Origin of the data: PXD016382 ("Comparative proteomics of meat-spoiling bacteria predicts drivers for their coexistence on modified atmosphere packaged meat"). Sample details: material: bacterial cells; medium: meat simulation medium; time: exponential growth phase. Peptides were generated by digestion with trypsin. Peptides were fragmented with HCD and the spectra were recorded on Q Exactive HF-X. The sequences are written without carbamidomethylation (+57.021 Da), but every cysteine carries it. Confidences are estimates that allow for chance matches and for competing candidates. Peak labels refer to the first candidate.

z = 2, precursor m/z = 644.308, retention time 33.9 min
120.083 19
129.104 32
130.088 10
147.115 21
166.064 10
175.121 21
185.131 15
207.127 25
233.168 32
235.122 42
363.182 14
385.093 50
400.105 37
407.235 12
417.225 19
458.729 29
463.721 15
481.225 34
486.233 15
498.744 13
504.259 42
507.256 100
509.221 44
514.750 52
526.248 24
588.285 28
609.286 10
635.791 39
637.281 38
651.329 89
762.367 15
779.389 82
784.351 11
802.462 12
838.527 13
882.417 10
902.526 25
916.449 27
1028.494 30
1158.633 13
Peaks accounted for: 175.12: y1, 417.23: y4, 504.26: y5, 651.33: y6, 779.39: y7, 916.45: y8, 458.73: y8++, 507.26: y9++, 509.22: b4, 637.28: b5, 784.35: b6, 762.37: y7-NH3, 498.74: y9-NH3++, 481.23: a4, 609.29: a5, 635.79: prec-NH3++, 207.13: int(PH-CO), 235.12: int(PH), 363.18: int(PHQ), 526.25: int(YPHQ), 120.08: imm F
Assignment: (-17.03)-QYPHQFSGGQR (99%)
Modified residues: cyclisation to pyroglutamate on the N-terminus | Theoretical neutral mass: 1286.5792 Da | Matched intensity: 63% | Backbone bonds with an ion: 7 of 10 | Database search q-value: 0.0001 | Neutral mass: 1286.601 Da